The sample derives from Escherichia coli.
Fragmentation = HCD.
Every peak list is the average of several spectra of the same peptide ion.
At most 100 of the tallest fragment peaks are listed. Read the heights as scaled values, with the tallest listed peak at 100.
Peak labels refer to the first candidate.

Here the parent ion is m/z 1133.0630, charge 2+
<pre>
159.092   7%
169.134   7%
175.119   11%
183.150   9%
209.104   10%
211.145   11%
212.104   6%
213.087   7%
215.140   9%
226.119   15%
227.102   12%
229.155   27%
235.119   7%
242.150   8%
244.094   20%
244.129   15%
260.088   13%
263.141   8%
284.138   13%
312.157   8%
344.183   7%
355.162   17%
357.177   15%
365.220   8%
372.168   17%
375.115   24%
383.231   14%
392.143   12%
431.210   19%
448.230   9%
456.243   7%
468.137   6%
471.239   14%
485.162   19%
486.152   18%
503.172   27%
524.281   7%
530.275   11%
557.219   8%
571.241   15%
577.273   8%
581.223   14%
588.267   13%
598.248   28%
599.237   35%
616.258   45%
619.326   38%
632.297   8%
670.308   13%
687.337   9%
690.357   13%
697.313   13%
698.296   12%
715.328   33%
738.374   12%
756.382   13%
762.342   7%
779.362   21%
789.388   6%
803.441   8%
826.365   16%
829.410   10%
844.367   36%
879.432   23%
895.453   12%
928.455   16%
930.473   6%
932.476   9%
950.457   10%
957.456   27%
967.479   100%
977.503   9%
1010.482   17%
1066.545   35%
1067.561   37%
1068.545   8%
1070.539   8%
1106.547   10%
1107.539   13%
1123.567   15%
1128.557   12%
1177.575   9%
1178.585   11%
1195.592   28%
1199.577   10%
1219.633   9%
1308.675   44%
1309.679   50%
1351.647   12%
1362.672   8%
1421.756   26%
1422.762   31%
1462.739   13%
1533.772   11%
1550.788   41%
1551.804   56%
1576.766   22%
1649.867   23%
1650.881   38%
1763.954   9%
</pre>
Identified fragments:
y5	619.326
y6 +H	756.382
y8 +PN	967.479
y9 +V	1066.545
y10 +E	1195.592
y11 +I	1308.675
y12 +I	1421.756
y13 +E	1550.788
y14 +V	1649.867
b3 +SGD	260.088
b4 +D	375.115
b5 +Q	503.172
b6 +L	616.258
b7 +V	715.328
b8 +E	844.367
b9 +I	957.456
b10 +I	1070.539
b11 +E	1199.577
y8-NH3	950.457
y10-H2O	1177.575
y13-NH3	1533.772
b5-H2O	485.162
b5-NH3	486.152
b6-H2O	598.248
b6-NH3	599.237
b7-H2O	697.313
b7-NH3	698.296
b8-H2O	826.365
a6	588.267
a7	687.337
internal PN	212.104
internal HP	235.119
internal QL	242.150
internal DQ	244.094
internal PW	284.138
internal DQL	357.177
internal PWF	431.210
internal VPNH	448.230
internal DQLV	456.243
internal PWFV	530.275
internal PNHPW	632.297
internal PNHPWF	779.362
immonium W	159.092
y9 isotope	1067.561
y10-H2O isotope	1178.585
y11 isotope	1309.679
y12 isotope	1422.762
y13 isotope	1551.804
y14 isotope	1650.881
Best candidate: SGDDQLVEIIEVPNHPWFVA
Confidence in the match: very strong, 99%
Mods: none | Calculated monoisotopic mass: 2264.1113 Da | Bond coverage: 12 of 19 | Protein match: CTP synthase (pyrG, P0A7E5) | Location: 492-511 | Stretches of unproven order: S1-D3, P13-N14, P16-A20